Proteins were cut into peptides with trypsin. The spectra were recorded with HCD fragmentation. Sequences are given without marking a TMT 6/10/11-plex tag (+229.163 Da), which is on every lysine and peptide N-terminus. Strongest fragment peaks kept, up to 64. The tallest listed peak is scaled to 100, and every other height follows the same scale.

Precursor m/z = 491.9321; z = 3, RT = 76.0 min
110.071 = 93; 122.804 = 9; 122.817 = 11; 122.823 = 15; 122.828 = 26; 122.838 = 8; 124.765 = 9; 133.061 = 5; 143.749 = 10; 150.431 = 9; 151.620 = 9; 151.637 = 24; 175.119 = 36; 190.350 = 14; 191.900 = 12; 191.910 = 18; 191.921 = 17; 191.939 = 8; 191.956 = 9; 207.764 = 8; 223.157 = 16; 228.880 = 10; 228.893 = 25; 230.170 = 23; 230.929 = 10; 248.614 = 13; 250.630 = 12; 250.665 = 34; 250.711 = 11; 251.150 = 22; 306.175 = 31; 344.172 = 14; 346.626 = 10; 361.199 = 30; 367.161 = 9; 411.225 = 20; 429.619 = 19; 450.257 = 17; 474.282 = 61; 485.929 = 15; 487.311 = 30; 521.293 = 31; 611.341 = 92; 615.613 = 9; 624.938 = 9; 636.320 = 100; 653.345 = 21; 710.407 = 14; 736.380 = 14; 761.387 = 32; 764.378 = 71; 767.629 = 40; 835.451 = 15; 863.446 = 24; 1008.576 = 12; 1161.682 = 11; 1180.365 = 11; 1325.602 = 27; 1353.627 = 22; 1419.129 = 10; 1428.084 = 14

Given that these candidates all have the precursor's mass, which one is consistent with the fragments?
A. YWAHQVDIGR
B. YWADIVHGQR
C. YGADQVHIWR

It is C, YGADQVHIWR.

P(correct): 99%
Peak assignments: 175.119 [y1]; 361.199 [y2]; 474.282 [y3]; 611.341 [y4]; 306.175 [y4++]; 710.407 [y5]; 450.257 [b2]; 521.293 [b3]; 636.320 [b4]; 764.378 [b5]; 863.446 [b6]; 344.172 [y2-NH3]; 411.225 [y6-NH3++]; 736.380 [a5]; 835.451 [a6]; 485.929 [precursor-H2O+++]; 223.157 [int HI-CO]; 251.150 [int HI]; 110.071 [immonium H]; 230.170 [whole tag]